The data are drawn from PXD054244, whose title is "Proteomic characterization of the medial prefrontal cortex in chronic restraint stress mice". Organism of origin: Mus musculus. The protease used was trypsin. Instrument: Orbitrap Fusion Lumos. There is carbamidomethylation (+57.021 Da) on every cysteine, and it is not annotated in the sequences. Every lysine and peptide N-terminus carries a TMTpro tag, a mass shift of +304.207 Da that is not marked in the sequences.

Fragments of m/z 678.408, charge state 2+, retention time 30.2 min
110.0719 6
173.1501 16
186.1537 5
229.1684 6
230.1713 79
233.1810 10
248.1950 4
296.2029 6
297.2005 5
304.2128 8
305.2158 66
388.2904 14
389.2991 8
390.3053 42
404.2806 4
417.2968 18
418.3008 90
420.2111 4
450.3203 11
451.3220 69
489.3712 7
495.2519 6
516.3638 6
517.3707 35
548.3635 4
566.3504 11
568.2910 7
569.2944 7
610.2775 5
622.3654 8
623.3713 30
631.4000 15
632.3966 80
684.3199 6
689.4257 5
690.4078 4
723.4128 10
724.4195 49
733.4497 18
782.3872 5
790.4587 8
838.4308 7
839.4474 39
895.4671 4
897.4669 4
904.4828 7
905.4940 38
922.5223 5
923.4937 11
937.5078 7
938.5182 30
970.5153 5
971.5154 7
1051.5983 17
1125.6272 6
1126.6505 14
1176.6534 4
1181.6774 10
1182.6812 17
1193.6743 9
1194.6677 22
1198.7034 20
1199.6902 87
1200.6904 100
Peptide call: LVDTGDK (0.99)
PTMs: only the fixed ones
Explained intensity: 48%
Bonds covered: 6 of 6
Observed mass: 1354.801 Da
Order taken from the database: none
Assigned peaks:
305.2158: intact tag
390.3053: a1
418.3008: b1
451.3220: y1
489.3712: a2
517.3707: b2
566.3504: y2
623.3713: y3
632.3966: b3
724.4195: y4
733.4497: b4
839.4474: y5
905.4940: b6
938.5182: y6